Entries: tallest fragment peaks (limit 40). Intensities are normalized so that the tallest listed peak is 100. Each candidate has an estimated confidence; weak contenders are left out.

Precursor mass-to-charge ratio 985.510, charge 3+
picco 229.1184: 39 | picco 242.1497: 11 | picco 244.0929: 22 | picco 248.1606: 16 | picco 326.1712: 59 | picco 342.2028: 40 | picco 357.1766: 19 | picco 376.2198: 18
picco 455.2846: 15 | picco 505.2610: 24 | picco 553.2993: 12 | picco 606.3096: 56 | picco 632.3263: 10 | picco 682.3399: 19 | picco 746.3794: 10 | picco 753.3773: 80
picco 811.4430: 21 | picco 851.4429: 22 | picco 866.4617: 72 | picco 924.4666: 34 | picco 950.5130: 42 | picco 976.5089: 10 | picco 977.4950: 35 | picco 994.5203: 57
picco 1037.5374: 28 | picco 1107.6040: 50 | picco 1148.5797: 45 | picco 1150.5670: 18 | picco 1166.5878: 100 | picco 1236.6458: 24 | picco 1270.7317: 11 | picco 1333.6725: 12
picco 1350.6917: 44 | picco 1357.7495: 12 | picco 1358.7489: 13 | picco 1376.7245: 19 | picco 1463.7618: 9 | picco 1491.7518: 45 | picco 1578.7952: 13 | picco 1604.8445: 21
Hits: no reliable match

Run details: Sample: Methylocystis hydrogenophila. Recorded for this sample: strain: SC2; material: cells. The peptides result from digestion with trypsin. Run on Q Exactive.